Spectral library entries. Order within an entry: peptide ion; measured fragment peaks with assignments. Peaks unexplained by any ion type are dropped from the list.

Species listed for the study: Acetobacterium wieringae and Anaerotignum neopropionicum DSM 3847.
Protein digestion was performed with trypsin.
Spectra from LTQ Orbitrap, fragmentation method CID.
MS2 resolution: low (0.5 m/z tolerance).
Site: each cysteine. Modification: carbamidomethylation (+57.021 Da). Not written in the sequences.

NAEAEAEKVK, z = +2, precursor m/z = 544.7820
168.87(900) [b(2)-NH3]
186.07(1342) [b(2)]
315.38(3386) [b(3)]
374.28(1345) [y(3)]
443.32(4190) [y(8)-H2O 2+]
452.29(1992) [y(8) 2+]
488.00(3939) [y(9) 2+]
498.26(1314) [b(5)-NH3]
535.73(3852) [prec-H2O 2+]
574.43(2994) [y(5)]
685.56(1390) [y(6)-H2O]
703.30(4537) [y(6)]
704.34(1692) [y(6) isotope]
756.53(983) [y(7)-H2O]
774.40(10000) [y(7)]
775.46(2290) [y(7) isotope]
885.45(1225) [y(8)-H2O]
903.53(5669) [y(8)]
904.37(2652) [y(8) isotope]
942.40(1828) [b(9)]
943.53(1179) [b(9) isotope]
Certainty: 0.99